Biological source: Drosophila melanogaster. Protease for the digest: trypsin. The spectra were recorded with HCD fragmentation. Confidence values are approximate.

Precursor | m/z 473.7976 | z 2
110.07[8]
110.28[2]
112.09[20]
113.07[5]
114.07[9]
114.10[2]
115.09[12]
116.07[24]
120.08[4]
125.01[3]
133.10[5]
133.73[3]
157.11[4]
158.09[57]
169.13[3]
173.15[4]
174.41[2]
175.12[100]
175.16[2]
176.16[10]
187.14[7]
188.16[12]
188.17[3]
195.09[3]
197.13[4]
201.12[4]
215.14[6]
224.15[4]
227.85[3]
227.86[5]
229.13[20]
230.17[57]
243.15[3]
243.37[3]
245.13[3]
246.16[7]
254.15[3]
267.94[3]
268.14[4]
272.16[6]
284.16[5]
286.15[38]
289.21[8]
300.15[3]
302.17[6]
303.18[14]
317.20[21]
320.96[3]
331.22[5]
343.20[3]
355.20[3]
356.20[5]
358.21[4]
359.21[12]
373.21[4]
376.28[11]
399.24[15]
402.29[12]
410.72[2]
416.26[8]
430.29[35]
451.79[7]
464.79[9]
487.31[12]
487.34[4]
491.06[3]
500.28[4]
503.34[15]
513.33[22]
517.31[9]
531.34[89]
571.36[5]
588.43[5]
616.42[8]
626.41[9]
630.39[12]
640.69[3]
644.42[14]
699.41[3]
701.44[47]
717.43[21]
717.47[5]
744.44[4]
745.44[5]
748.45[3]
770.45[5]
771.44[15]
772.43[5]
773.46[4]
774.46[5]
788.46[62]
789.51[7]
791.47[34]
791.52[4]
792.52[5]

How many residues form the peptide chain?
Number of residues: 7.

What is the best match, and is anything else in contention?
- [TMT6plex]-SLTIGAR - 99%

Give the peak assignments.
y1 at 175.12; y2 at 246.16; y3 at 303.18; y4 at 416.26; y5 at 517.31; y6 at 630.39; b1 at 317.20; b2 at 430.29; b3 at 531.34; b4 at 644.42; b5 at 701.44; y1-H2O at 157.11; y1-NH3 at 158.09; y2-NH3 at 229.13; y3-NH3 at 286.15; y4-NH3 at 399.24; y5-NH3 at 500.28; b3-H2O at 513.33; b4-H2O at 626.41; a1 at 289.21; a2 at 402.29; a3 at 503.34; a4 at 616.42; precursor-H2O^2 at 464.79; int(LT-CO) at 187.14; int(LT-H2O) at 197.13; int(LT) at 215.14; int(TIG-H2O) at 254.15; int(TIG) at 272.16; int(TIGA) at 343.20; imm(R-NH3) at 112.09; intact tag at 230.17